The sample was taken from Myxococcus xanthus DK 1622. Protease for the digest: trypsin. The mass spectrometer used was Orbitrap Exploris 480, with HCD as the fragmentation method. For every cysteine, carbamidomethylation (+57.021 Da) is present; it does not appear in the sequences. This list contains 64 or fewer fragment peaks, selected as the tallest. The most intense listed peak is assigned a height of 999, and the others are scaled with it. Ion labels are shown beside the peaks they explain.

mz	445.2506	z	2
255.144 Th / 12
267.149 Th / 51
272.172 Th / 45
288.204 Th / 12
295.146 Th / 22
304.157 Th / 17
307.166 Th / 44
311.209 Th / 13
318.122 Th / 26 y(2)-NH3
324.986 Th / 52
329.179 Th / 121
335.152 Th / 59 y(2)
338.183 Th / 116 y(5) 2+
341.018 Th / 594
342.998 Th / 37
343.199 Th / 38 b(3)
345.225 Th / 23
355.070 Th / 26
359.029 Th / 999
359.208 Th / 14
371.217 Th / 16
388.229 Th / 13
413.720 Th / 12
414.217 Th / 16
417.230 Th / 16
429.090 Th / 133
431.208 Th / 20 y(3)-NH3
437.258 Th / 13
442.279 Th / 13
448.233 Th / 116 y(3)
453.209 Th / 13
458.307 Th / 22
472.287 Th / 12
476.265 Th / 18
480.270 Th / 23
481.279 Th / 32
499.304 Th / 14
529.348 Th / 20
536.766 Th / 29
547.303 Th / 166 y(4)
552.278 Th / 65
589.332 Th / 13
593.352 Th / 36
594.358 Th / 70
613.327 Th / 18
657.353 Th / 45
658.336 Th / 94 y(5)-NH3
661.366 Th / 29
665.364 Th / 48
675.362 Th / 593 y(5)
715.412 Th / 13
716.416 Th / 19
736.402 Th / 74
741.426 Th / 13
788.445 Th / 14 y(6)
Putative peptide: TIQVLCR
Confidence in the match: 98%
Also possible: none
Modifications: only the fixed ones
Chemical formula: C37H68N12O11S
Calculated mass: 888.4851 Da
Precursor error: +1.7 ppm
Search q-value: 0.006
Protein: ATP-dependent Clp protease, ATP-binding subunit ClpA (clpA, Q1CZL2)
Protein's organism: Myxococcus xanthus